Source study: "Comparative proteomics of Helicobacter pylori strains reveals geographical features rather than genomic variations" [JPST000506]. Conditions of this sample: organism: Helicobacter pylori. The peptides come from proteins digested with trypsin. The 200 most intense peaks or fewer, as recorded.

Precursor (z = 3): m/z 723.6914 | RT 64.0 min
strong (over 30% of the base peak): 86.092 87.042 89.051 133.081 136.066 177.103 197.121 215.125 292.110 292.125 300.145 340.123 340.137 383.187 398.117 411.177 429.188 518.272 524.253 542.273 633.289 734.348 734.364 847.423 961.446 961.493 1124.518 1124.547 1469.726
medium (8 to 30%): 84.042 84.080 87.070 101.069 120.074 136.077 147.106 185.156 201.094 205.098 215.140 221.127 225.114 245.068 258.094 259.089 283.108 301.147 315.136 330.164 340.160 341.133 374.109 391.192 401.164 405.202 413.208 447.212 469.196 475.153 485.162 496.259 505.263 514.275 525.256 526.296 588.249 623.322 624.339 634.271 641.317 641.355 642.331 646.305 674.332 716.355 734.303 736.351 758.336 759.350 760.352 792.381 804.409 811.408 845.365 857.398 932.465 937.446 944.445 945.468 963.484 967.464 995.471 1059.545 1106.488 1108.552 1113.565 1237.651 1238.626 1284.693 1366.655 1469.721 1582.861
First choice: EIDALVYQLYNLTDEEIK [60%]; else EIDALVYQIYNLTDEEIK [30%]
The I/L forms fit the peaks equally well.
Observed mass: 2168.052 Da
Marked peaks for the first candidate:
518.272	y(4)
734.364	y(6)
961.493	y(8)
1124.547	y(9)
1237.651	y(10)
542.273	b(5)
641.355	b(6)
804.409	b(7)
932.465	b(8)
716.355	y(6)-H2O
944.445	y(8)-NH3
674.332	y(11)-H2O^2+
215.140	a(2)
330.164	a(3)
84.080	immonium K-NH3
136.077	immonium Y